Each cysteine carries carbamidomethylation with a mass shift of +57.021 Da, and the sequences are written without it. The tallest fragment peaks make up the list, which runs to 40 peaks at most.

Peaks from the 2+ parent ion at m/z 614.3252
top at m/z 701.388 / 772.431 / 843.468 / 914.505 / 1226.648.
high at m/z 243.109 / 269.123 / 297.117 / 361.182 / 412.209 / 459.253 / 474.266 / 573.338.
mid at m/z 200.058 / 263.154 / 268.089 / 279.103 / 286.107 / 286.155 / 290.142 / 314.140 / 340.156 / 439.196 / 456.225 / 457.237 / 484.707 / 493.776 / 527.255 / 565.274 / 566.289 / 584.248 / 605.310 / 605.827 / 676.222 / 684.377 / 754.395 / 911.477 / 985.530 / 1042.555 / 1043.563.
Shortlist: {"ANGAAAAQVLADR": 0.99}
Mods: none
Theoretical neutral mass: 1226.6367 Da
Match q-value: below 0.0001
Protein: Type I restriction-modification system restriction subunit (CCNA_00659, A0A0H3C5A5)
Position in protein: 61-73
Neutral mass: 1226.636 Da
Peak annotations:
290.142  y2+
361.182  y3+
474.266  y4+
573.338  y5+
701.388  y6+
772.431  y7+
843.468  y8+
914.505  y9+
985.530  y10+
1042.555  y11+
243.109  b3+
314.140  b4+
456.225  b6+
527.255  b7+
754.395  b9+
457.237  y4-NH3+
684.377  y6-NH3+
297.117  b4-NH3+
439.196  b6-NH3+
605.310  precursor-H2O++
1043.563  y11+ iso1

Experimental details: Biological source: Caulobacter vibrioides NA1000. Recorded for this sample: strain: NA1000; material: whole cells. Protease for the digest: trypsin. MS used: timsTOF Pro.